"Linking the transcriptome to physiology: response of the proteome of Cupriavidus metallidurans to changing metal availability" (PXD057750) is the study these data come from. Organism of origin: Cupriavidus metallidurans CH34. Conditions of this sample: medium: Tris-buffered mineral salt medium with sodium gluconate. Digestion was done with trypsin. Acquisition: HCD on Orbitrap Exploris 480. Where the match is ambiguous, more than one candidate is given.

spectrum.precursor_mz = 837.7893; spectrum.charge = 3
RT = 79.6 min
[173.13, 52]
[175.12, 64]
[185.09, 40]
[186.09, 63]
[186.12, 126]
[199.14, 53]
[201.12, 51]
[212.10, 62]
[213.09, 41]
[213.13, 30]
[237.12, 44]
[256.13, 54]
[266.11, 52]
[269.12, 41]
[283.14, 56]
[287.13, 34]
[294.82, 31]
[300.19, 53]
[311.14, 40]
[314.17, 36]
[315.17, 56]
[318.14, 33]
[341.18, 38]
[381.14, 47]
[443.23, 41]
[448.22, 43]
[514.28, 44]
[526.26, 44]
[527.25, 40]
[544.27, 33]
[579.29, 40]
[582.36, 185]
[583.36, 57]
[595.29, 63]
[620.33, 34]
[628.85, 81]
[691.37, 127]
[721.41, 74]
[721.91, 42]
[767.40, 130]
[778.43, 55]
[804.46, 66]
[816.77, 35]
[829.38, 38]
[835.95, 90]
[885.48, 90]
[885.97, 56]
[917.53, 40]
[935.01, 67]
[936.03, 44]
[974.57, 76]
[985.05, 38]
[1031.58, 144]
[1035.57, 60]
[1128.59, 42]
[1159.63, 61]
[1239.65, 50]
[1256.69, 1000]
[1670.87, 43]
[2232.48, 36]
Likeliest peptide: SGLGQTVVVDNK(cam)PGAGGLIASSTVAR
Conf.: probable, 90%
Mods: carbamidomethylation on K12
Formula: C106H183N33O37
Calculated monoisotopic mass: 2510.3453 Da
Intensity explained: 64%
Organism: Cupriavidus metallidurans
Marked peaks: 173.13 -> int. TV-CO; 175.12 -> y1; 186.09 -> int. GQ; 199.14 -> int. VV; 201.12 -> int. TV; 269.12 -> int. GQT-H2O; 283.14 -> int. PGAG; 287.13 -> int. GQT; 300.19 -> int. TVV; 314.17 -> int. VVD; 315.17 -> b4; 443.23 -> b5; 526.26 -> b6-H2O; 527.25 -> b6-NH3; 544.27 -> b6; 620.33 -> y6; 628.85 -> y14++; 691.37 -> y7; 721.41 -> y15++; 778.43 -> y16++; 804.46 -> y8; 835.95 -> y17++; 885.48 -> y18++; 917.53 -> y9; 935.01 -> y19++; 974.57 -> y10; 1031.58 -> y11; 1159.63 -> y13; 1239.65 -> y14-NH3; 1256.69 -> y14; 1670.87 -> y17